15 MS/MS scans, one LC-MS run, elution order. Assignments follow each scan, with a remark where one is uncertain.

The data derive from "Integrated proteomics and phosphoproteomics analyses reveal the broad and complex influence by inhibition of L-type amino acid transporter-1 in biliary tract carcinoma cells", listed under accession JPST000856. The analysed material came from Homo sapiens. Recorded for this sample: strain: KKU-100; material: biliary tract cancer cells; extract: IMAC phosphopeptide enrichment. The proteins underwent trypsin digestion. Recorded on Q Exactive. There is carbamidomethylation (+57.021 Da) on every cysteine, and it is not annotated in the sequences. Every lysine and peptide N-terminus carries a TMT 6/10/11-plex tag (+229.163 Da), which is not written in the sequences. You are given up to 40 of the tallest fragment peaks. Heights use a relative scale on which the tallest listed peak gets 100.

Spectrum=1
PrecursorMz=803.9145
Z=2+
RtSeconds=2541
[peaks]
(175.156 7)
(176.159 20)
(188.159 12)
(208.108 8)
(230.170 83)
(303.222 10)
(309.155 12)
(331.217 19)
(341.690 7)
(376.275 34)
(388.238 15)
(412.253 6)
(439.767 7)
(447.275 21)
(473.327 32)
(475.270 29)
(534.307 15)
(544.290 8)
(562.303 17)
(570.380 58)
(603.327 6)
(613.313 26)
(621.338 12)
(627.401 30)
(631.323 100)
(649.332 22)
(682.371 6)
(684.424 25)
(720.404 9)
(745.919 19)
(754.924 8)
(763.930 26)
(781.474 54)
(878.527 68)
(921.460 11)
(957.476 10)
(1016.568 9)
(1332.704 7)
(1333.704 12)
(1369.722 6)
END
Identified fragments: 230.170 -> cleaved tag; 303.222 -> a1; 309.155 -> internal PPGG; 331.217 -> b1; 376.275 -> y1; 388.238 -> b2; 439.767 -> y7^2; 447.275 -> a3; 473.327 -> y2; 475.270 -> b3; 534.307 -> a4; 544.290 -> b4-H2O; 562.303 -> b4; 570.380 -> y3; 627.401 -> y4; 631.323 -> b5-H3PO4; 684.424 -> y5; 754.924 -> precursor-H3PO4^2; 781.474 -> y6; 878.527 -> y7
Rank 1: TGSSS(+79.97)PPGGPPK
How sure: 98%

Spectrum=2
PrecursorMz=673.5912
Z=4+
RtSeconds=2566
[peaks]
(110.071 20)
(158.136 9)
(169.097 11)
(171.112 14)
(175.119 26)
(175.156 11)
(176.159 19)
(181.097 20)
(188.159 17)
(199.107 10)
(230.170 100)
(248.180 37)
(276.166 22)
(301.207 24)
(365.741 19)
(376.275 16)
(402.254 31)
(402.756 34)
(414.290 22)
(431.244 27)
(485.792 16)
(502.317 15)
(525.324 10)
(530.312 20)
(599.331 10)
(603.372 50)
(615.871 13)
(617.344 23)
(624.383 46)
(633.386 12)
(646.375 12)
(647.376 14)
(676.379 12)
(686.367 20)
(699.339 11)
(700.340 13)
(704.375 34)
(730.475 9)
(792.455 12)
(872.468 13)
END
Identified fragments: 230.170 -> cleaved tag; 365.741 -> y4^2; 376.275 -> y1; 431.244 -> b2; 502.317 -> a3; 530.312 -> b3; 599.331 -> b4-H2O; 617.344 -> b4; 676.379 -> a5; 686.367 -> b5-H2O; 704.375 -> b5; 730.475 -> y4; 872.468 -> b7
Rank 1: SNVSSPAT(+79.97)PTASSSSSTTPTRK with an M+2 precursor
How sure: 15%
Other candidates: SNVSSPATPTASSSSSTT(+79.97)PTRK with an M+2 precursor (confidence 10%); SNVSSPATPTASS(+79.97)SSSTTPTRK with an M+2 precursor (confidence 10%); SNVSSPATPTAS(+79.97)SSSSTTPTRK with an M+2 precursor (confidence 10%)
These differ only in where the modification sits.

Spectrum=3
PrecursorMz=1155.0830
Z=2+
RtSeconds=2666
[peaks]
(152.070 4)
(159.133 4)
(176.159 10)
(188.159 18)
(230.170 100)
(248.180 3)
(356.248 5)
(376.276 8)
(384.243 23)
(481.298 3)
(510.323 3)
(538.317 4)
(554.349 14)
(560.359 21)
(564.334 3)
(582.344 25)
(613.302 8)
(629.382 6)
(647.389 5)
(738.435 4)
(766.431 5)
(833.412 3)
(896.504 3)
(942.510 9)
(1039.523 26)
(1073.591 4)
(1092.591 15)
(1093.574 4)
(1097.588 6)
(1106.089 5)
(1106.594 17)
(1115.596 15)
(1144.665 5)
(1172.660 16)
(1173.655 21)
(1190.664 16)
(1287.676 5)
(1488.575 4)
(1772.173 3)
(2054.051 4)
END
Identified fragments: 230.170 -> cleaved tag; 356.248 -> a2; 376.276 -> y1; 384.243 -> b2; 481.298 -> b3; 554.349 -> a4; 560.359 -> y3; 564.334 -> b4-H2O; 582.344 -> b4; 629.382 -> y4-H2O; 647.389 -> y4; 738.435 -> a6; 766.431 -> b6; 1073.591 -> y9-H3PO4; 1172.660 -> y10-H3PO4; 1173.655 -> y10-H3PO4 M+1
Rank 1: PGPTPSGTNVGSS(+79.97)GRSPSK with an M+1 precursor
How sure: 30%
Other candidates: PGPTPSGTNVGS(+79.97)SGRSPSK with an M+1 precursor (confidence 25%); PGPTPSGTNVGSSGRS(+79.97)PSK with an M+1 precursor (confidence 25%); PGPTPSGT(+79.97)NVGSSGRSPSK with an M+1 precursor (confidence 5%)
These differ only in where the modification sits.

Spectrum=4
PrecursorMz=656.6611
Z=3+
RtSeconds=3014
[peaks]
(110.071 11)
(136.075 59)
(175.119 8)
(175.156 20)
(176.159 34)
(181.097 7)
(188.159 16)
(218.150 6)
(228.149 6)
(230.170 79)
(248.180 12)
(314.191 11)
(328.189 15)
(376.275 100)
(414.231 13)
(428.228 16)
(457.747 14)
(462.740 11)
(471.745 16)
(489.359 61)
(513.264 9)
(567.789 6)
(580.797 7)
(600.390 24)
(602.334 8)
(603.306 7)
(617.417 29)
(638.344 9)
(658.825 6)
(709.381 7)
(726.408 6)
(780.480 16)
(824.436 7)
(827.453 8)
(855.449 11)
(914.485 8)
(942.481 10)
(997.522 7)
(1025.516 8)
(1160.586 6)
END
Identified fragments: 136.075 -> imm(Y); 228.149 -> b2-H3PO4^2; 230.170 -> cleaved tag; 328.189 -> b4-H3PO4^2; 376.275 -> y1; 428.228 -> b6-H3PO4^2; 471.745 -> b7-H3PO4^2; 489.359 -> y2; 600.390 -> y3-NH3; 617.417 -> y3; 726.408 -> b5-H3PO4; 780.480 -> y4; 855.449 -> b6-H3PO4; 942.481 -> b7-H3PO4; 997.522 -> y6-NH3
Rank 1: S(+79.97)RAEAESM(+15.99)YQIK with an M+1 precursor
How sure: 55%

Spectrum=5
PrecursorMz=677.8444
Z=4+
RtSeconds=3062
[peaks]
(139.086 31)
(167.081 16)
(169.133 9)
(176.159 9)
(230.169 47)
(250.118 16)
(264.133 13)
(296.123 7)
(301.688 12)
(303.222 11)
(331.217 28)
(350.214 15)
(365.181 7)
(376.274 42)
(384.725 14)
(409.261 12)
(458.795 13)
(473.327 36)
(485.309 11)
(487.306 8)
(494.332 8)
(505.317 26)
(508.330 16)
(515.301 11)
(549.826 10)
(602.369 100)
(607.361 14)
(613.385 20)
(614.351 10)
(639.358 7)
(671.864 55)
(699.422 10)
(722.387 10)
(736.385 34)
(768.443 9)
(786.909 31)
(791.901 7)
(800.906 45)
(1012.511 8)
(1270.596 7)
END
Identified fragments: 230.169 -> cleaved tag; 376.274 -> y1; 409.261 -> b3^2; 458.795 -> b4^2; 473.327 -> y2; 508.330 -> b5^2; 613.385 -> y4-H3PO4
Rank 1: KTEVVM(+15.99)NSQQT(+79.97)PVGT(+79.97)PK with an M+1 precursor
How sure: 50%
Other candidates: KTEVVM(+15.99)N(+0.98)S(+79.97)QQT(+79.97)PVGTPK (confidence 10%); KTEVVM(+15.99)NS(+79.97)QQTPVGT(+79.97)PK with an M+1 precursor (confidence 5%)

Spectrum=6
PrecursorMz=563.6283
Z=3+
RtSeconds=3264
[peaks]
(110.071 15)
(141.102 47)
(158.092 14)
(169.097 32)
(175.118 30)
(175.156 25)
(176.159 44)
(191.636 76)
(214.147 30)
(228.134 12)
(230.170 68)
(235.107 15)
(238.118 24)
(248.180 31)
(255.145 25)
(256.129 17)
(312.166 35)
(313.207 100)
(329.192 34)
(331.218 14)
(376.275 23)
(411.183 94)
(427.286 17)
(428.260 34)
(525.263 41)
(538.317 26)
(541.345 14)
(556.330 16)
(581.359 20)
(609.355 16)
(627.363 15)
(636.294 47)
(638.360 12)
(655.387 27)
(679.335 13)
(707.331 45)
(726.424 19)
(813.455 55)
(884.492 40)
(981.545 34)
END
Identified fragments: 141.102 -> internal AP-CO; 158.092 -> y1-NH3; 169.097 -> internal AP; 175.118 -> y1; 228.134 -> internal NL; 230.170 -> cleaved tag; 238.118 -> internal PAS-H2O; 255.145 -> y2-NH3; 256.129 -> internal PAS; 312.166 -> y3-NH3; 329.192 -> y3; 411.183 -> b1; 428.260 -> y4; 538.317 -> b3-H3PO4; 541.345 -> y5; 609.355 -> b4-H3PO4; 636.294 -> b3; 638.360 -> y6-NH3; 655.387 -> y6; 679.335 -> a4; 707.331 -> b4; 726.424 -> y7; 813.455 -> y8; 884.492 -> y9; 981.545 -> y10
Rank 1: T(+79.97)PQAPASANLVGPR with an M+1 precursor
How sure: 99%

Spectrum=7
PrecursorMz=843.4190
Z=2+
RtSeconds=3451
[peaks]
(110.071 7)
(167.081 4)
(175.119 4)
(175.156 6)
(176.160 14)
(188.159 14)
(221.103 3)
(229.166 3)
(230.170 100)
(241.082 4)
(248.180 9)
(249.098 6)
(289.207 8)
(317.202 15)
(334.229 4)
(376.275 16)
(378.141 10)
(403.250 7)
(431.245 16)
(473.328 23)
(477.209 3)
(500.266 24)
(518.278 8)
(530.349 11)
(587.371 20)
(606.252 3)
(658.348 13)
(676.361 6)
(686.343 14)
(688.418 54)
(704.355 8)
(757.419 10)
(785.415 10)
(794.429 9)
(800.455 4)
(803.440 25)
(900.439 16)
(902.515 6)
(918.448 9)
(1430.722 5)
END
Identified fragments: 230.170 -> cleaved tag; 289.207 -> a1; 317.202 -> b1; 376.275 -> y1; 403.250 -> a2; 431.245 -> b2; 473.328 -> y2; 500.266 -> b3-H2O; 518.278 -> b3; 530.349 -> y3; 587.371 -> y4; 676.361 -> a4; 686.343 -> b4-H2O; 704.355 -> b4; 785.415 -> b5-H2O; 794.429 -> precursor-H3PO4^2; 900.439 -> b6-H2O; 918.448 -> b6
Rank 1: SNSWVN(+0.98)T(+79.97)GGPK
How sure: 80%
Other candidates: SNS(+79.97)WVNTGGPK with an M+1 precursor (confidence 5%)

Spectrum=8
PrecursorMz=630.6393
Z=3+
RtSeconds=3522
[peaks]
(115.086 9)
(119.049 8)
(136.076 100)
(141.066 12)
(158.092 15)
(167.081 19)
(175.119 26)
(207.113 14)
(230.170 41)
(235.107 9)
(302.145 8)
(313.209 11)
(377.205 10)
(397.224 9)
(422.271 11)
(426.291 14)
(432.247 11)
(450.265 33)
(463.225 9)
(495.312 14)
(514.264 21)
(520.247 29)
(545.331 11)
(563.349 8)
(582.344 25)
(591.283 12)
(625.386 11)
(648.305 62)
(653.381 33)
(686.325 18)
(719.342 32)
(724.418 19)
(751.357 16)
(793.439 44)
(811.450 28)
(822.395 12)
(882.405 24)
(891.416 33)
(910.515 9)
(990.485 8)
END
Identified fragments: 136.076 -> imm(Y); 158.092 -> y1-NH3; 175.119 -> y1; 207.113 -> internal YA-CO; 230.170 -> cleaved tag; 235.107 -> internal YA; 302.145 -> y3-NH3; 426.291 -> b2; 463.225 -> y5; 495.312 -> b3-H3PO4; 520.247 -> y6; 582.344 -> b4-H3PO4; 591.283 -> y7; 648.305 -> y8; 653.381 -> b5-H3PO4; 719.342 -> y9; 724.418 -> b6-H3PO4; 751.357 -> b5; 811.450 -> b7-H3PO4; 822.395 -> b6; 882.405 -> y10; 891.416 -> b7-H2O; 910.515 -> b8-H3PO4; 990.485 -> b8-H2O
Rank 1: PVS(+79.97)SAASVYAGAGGSGSR
How sure: 90%
Other candidates: PVSS(+79.97)AASVYAGAGGSGSR (confidence 10%)
These differ only in where the modification sits.

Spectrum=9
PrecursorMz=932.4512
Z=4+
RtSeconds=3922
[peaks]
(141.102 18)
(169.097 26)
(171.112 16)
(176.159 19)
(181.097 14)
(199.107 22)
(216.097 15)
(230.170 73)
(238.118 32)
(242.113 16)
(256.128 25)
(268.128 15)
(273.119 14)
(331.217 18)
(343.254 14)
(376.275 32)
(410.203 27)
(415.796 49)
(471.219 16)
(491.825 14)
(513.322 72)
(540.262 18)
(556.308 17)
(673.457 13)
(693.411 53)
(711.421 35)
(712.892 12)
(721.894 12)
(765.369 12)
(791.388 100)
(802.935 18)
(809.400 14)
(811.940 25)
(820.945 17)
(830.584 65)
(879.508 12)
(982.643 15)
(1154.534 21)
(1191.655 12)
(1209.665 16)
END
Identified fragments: 230.170 -> cleaved tag; 238.118 -> internal PAS-H2O; 256.128 -> internal PAS; 273.119 -> internal SQG; 331.217 -> b1; 376.275 -> y1; 415.796 -> y3^2; 471.219 -> internal PTSQG; 513.322 -> b3-H3PO4; 711.421 -> b5-H3PO4; 791.388 -> b5-H2O; 809.400 -> b5; 830.584 -> y3; 879.508 -> b7-H3PO4; 1209.665 -> b11-H3PO4
Rank 1: TLS(+79.97)PTPASATAPTSQGIPT(+79.97)S(+79.97)DEESTPKK
How sure: 85%

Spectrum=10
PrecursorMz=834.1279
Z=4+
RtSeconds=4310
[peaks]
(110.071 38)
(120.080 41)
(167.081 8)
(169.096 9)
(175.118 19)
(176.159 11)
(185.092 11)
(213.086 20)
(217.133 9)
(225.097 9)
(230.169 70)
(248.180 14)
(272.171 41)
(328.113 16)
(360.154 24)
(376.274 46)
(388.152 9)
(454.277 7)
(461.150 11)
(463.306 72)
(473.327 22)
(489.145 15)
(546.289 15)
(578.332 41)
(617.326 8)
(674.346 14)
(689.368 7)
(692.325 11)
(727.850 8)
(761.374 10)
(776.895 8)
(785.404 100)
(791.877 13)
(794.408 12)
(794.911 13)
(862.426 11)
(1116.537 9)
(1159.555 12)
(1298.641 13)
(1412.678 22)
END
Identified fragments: 110.071 -> imm(H); 120.080 -> imm(F); 230.169 -> cleaved tag; 328.113 -> internal PDD; 360.154 -> internal PFD; 376.274 -> y1; 463.306 -> y2; 546.289 -> b3; 617.326 -> b4; 674.346 -> b5; 761.374 -> b6; 862.426 -> b7; 1159.555 -> b10-NH3
Rank 1: MGQAGSTISNS(+79.97)HAQPFDFPDDNQNSK with an M+2 precursor
How sure: 35%
Other candidates: MGQAGSTIS(+79.97)NSHAQPFDFPDDNQNSK with an M+2 precursor (confidence 35%); MGQAGSTISN(+0.98)SHAQPFDFPDDNQNS(+79.97)K with an M+1 precursor (confidence 5%)

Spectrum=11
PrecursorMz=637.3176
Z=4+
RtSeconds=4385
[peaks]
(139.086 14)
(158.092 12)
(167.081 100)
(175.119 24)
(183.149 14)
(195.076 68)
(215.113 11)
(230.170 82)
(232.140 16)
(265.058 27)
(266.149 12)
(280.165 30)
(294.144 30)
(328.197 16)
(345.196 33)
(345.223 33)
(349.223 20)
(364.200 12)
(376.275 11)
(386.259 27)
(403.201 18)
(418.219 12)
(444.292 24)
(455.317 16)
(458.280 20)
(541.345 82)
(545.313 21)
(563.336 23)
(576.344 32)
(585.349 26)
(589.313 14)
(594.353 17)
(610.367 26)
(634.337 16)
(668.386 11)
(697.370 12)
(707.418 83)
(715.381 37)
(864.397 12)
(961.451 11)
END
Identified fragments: 158.092 -> y1-NH3; 175.119 -> y1; 215.113 -> y2-NH3; 230.170 -> cleaved tag; 232.140 -> y2; 265.058 -> internal S(+79.97)P; 328.197 -> y3-NH3; 345.196 -> b1; 345.223 -> y3; 403.201 -> y7^2; 444.292 -> y4; 455.317 -> internal PK; 458.280 -> b2; 541.345 -> y5; 545.313 -> b3; 585.349 -> b7-H3PO4^2; 610.367 -> y6-H3PO4; 634.337 -> b7^2; 707.418 -> y7-H3PO4; 715.381 -> b5-H3PO4
Rank 1: DLSTS(+79.97)PKPS(+79.97)PIPS(+79.97)PVLGR
How sure: 80%
Other candidates: DLST(+79.97)SPKPS(+79.97)PIPS(+79.97)PVLGR (confidence 15%)
These differ only in where the modification sits.

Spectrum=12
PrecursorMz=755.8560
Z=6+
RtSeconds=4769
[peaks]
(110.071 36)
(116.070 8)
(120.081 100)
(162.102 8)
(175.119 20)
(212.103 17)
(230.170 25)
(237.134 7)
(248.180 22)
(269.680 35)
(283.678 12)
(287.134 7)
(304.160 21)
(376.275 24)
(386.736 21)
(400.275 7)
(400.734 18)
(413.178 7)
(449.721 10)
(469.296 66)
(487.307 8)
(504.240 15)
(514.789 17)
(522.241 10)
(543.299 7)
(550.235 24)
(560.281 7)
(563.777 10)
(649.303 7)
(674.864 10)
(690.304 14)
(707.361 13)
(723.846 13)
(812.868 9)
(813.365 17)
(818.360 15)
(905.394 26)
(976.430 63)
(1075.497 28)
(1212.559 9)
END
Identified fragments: 110.071 -> imm(H); 120.081 -> imm(F); 175.119 -> y1; 212.103 -> internal PN; 230.170 -> cleaved tag; 237.134 -> internal HV; 287.134 -> y2-NH3; 304.160 -> y2; 400.275 -> b2; 400.734 -> b6-H3PO4^2; 413.178 -> internal PNSN; 449.721 -> b6^2; 469.296 -> b3-H3PO4; 504.240 -> y4; 514.789 -> b8-H3PO4^2; 543.299 -> b9-H3PO4^2; 550.235 -> internal PNSNH; 560.281 -> internal PPHLD; 563.777 -> b8^2; 649.303 -> internal PNSNHV; 690.304 -> y6; 723.846 -> b12-H3PO4^2; 812.868 -> y16^2; 818.360 -> y8; 905.394 -> y9; 976.430 -> y10; 1075.497 -> y11; 1212.559 -> y12
Rank 1: AVS(+79.97)PPHLDGPPS(+79.97)PRS(+79.97)PVIGSEVFLPNSNHVASGAGEAEER
How sure: 55%
Other candidates: AVS(+79.97)PPHLDGPPS(+79.97)PRSPVIGS(+79.97)EVFLPNSNHVASGAGEAEER (confidence 15%); AVS(+79.97)PPHLDGPPSPRS(+79.97)PVIGS(+79.97)EVFLPNSNHVASGAGEAEER (confidence 10%)
These differ only in where the modification sits.

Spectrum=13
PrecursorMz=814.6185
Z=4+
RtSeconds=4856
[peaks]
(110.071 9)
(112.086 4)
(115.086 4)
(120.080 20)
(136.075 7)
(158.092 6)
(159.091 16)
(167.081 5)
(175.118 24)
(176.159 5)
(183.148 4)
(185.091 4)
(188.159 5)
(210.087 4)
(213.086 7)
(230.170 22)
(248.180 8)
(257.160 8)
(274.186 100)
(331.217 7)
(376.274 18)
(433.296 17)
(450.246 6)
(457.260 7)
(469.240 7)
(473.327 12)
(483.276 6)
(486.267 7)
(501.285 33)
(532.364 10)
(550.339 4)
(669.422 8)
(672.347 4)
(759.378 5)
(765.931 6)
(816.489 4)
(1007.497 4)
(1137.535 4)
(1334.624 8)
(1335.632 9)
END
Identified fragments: 112.086 -> imm(R-NH3); 120.080 -> imm(F); 158.092 -> y1-NH3; 159.091 -> imm(W); 167.081 -> internal PS-H2O; 175.118 -> y1; 185.091 -> internal PS; 213.086 -> internal PD; 230.170 -> cleaved tag; 257.160 -> y2-NH3; 274.186 -> y2; 331.217 -> b1; 469.240 -> y4-NH3; 483.276 -> b8-H3PO4^2; 486.267 -> y4; 501.285 -> b3-H3PO4; 672.347 -> y5; 759.378 -> y6; 1007.497 -> y8; 1334.624 -> y11; 1335.632 -> y11 M+1
Rank 1: TTS(+79.97)PGGRPSARS(+79.97)PLS(+79.97)PTETFSWPDVR
How sure: 50%
Other candidates: TTS(+79.97)PGGRPS(+79.97)ARSPLS(+79.97)PTETFSWPDVR (confidence 10%); TT(+79.97)SPGGRPSARS(+79.97)PLS(+79.97)PTETFSWPDVR (confidence 10%); TTS(+79.97)PGGRPS(+79.97)ARS(+79.97)PLSPTETFSWPDVR (confidence 5%)
These differ only in where the modification sits.

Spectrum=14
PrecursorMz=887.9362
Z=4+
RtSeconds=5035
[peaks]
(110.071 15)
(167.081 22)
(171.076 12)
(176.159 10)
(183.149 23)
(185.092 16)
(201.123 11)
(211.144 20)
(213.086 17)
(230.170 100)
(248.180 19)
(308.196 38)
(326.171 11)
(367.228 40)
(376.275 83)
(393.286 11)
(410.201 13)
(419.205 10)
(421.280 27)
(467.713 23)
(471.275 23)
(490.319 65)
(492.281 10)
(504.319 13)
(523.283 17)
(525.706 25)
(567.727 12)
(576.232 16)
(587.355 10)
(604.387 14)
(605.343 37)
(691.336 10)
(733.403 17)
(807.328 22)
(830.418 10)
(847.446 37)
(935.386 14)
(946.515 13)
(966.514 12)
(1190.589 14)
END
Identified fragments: 110.071 -> imm(H); 167.081 -> internal PS-H2O; 183.149 -> internal LP-CO; 185.092 -> internal PS; 201.123 -> internal TV; 211.144 -> internal LP; 230.170 -> cleaved tag; 308.196 -> internal PPL; 367.228 -> b1; 376.275 -> y1; 419.205 -> b6-H3PO4^2; 421.280 -> internal PPLL; 490.319 -> y2; 492.281 -> internal PSPPL; 523.283 -> b3-H3PO4; 525.706 -> b7^2; 576.232 -> b8^2; 605.343 -> y3; 733.403 -> y4; 807.328 -> b5; 830.418 -> y5-NH3; 847.446 -> y5; 935.386 -> b6; 946.515 -> y6; 1190.589 -> y8
Rank 1: HSS(+79.97)GEQDTSTLPSPPLLTTVEDVNQDNK with an M+1 precursor
How sure: 60%
Other candidates: HS(+79.97)SGEQDTSTLPSPPLLTTVEDVNQDNK with an M+1 precursor (confidence 30%)
These differ only in where the modification sits.

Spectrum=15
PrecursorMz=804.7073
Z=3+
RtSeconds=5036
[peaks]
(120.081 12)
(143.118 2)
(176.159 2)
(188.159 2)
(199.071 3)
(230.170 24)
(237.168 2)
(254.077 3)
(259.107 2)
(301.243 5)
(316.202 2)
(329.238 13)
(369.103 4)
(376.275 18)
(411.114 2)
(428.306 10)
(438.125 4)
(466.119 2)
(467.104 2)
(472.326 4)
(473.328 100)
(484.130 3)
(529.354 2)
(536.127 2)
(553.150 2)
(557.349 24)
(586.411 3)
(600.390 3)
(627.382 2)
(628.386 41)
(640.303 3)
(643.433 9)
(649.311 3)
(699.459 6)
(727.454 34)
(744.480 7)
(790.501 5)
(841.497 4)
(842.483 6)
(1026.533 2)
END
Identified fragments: 120.081 -> imm(F); 230.170 -> cleaved tag; 237.168 -> y2^2; 301.243 -> a1; 329.238 -> b1; 376.275 -> y1; 428.306 -> b2; 473.328 -> y2; 529.354 -> a3; 557.349 -> b3; 586.411 -> y3; 600.390 -> a4; 628.386 -> b4; 643.433 -> y4; 699.459 -> a5; 727.454 -> b5; 790.501 -> y5; 841.497 -> b6; 1026.533 -> b8-NH3
Rank 1: VVEAVNSDS(+79.97)DS(+79.97)EFGIPK with an M+1 precursor
How sure: 30%
Other candidates: VVEAVN(+0.98)SDS(+79.97)DS(+79.97)EFGIPK (confidence 25%); VVEAVNS(+79.97)DS(+79.97)DSEFGIPK with an M+1 precursor (confidence 20%); VVEAVNS(+79.97)DSDS(+79.97)EFGIPK with an M+1 precursor (confidence 20%)